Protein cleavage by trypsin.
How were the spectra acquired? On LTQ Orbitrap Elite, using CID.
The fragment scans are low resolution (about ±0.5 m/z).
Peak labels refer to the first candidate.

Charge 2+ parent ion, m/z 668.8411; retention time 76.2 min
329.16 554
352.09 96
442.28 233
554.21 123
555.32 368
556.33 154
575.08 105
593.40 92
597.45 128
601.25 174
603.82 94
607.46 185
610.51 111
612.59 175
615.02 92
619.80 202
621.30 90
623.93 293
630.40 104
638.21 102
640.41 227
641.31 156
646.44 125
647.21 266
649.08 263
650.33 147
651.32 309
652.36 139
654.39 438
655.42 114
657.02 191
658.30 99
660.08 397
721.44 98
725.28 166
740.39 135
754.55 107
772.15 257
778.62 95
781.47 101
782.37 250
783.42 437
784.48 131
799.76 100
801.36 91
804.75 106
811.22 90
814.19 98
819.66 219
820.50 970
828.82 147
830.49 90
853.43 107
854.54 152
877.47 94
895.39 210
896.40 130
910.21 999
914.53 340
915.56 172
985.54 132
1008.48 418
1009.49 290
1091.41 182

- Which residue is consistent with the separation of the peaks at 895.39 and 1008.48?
  The gap amounts to 113.09; the matching residue is leucine or isoleucine (L/I) at residue mass 113.08.

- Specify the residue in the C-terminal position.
  Arginine, i.e. R.

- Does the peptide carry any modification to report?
  The answer is no.

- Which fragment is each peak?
  y3 = 329.16, b3 = 352.09, y4 = 442.28, b5 = 554.21, y5 = 555.32, y5 M+1 = 556.33, y6 = 654.39, y6 M+1 = 655.42, parent-H2O++ = 660.08, b7 = 782.37, y7 = 783.42, y7 M+1 = 784.48, b8-H2O = 877.47, b8 = 895.39, b8 M+1 = 896.40, y8 = 914.53, y8 M+1 = 915.56, y9 = 985.54, b9 = 1008.48, b9 M+1 = 1009.49

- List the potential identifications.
  MGYAMEVILGPR, probability 99%

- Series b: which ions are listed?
  b3, b5, b7, b8 and b9.